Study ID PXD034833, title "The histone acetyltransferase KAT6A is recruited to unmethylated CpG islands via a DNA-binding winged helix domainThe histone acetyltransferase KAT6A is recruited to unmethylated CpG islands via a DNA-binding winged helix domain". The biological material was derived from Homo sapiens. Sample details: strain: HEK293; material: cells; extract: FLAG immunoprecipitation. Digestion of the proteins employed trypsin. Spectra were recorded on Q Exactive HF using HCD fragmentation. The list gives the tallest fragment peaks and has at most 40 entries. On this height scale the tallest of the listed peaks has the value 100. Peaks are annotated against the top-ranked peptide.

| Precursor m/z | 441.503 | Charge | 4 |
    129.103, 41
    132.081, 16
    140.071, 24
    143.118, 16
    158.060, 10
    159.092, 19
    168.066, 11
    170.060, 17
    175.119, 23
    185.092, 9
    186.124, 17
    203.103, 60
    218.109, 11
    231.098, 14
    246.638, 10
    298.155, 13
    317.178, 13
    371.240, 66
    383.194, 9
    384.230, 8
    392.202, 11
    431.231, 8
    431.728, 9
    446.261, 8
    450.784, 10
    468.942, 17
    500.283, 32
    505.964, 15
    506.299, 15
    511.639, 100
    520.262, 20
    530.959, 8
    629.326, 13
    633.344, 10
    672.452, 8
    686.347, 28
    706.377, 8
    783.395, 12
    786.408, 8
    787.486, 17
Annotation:
- 672.452: y5
- 787.486: y6 +D
- 450.784: y7++ +L
- 511.639: y12+++
- 231.098: b2 +TE
- 129.103: y1-H2O
- 203.103: a2
- 520.262: PREH internal
- 633.344: PREHL internal
Suggested sequence: TEPREHLLDQLKRK 0.90
Modified residues: none; Calculated monoisotopic mass: 1761.9850 Da; Share of listed intensity explained: 37%; Bond coverage: 4 of 13; Species: Homo sapiens; Order taken from the database: T1-E2, P3-L7, Q10-K14
Probably co-isolated: WKEPPGEEPVR (3+, m/z 441.89): y1 175.119, y3 371.240, y4 500.283, y5 629.326, y6 686.347, y7 783.395